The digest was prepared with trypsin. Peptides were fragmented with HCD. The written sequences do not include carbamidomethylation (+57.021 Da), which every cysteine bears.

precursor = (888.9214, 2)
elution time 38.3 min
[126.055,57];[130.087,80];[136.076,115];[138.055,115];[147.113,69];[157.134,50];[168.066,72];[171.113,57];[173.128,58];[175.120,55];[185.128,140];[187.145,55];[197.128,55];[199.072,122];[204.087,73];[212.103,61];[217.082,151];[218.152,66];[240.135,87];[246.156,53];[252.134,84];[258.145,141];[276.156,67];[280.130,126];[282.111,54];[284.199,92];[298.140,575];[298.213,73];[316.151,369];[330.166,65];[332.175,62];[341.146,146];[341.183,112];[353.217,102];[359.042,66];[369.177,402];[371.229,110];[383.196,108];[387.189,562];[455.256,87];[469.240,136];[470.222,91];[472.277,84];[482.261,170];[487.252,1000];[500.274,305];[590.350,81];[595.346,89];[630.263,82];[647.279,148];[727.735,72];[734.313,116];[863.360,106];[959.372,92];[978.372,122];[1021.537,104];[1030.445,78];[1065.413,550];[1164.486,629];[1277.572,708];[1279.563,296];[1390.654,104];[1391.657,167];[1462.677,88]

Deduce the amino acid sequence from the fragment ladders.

The precursor m/z of 888.9214 at charge 2+ translates to a neutral mass of 1775.828 Da.

In the y series, reading runs from the C-terminus and begins at water plus a proton (19.018):
y1 147.113: +128.095 = K
y2 276.156: +129.043 = E
y4 487.252: +211.096 = a mass that would fit N + P
y5 647.279: +160.027 = C(+57.02)
y6 734.313: +87.034 = S
y7 863.360: +129.047 = E
y9 1065.413: +202.053 = a mass that would fit D + S
y10 1164.486: +99.073 = V
y11 1277.572: +113.086 = L/I
y12 1390.654: +113.082 = L/I
What remains between the final y ion and the whole peptide (MH+)? 386.18 = a gap, left open

b ions: N-terminus first, starting mass one proton (1.007):
b2 217.082: +216.075 = a mass that would fit D + T, or E + S
b3 316.151: +99.069 = V
b4 387.189: +71.038 = A
b5 500.274: +113.085 = L/I

These steps get as far as <216.075>VALLV<202.053>ESC<211.096>EK, leaving the gaps open. L = Leu or Ile.

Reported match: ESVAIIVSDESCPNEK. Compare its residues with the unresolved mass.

Gap 216.075 -> ES (216.075)
Gap 202.053 -> SD (202.059)
Gap 211.096 -> PN (211.096)
Its calculated mass is 1775.825 Da, and the precursor gives 1775.828.

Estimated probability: 0.99
Identified fragments: [(130.087, "y1-NH3"), (147.113, "y1"), (157.134, "int AI-CO"), (171.113, "int VA"), (185.128, "int AI"), (199.072, "b2-H2O"), (212.103, "int PN"), (217.082, "b2"), (258.145, "y2-H2O"), (276.156, "y2"), (284.199, "int VAI"), (298.140, "b3-H2O"), (298.213, "int AII"), (316.151, "b3"), (341.146, "int PNE"), (369.177, "b4-H2O"), (371.229, "int SVAI"), (387.189, "b4"), (469.240, "y4-H2O"), (470.222, "y4-NH3"), (472.277, "a5"), (482.261, "b5-H2O"), (487.252, "y4"), (500.274, "b5"), (595.346, "b6-H2O"), (630.263, "y5-NH3"), (647.279, "y5"), (734.313, "y6"), (863.360, "y7"), (1065.413, "y9"), (1164.486, "y10"), (1277.572, "y11"), (1390.654, "y12"), (1391.657, "y12 isotope")]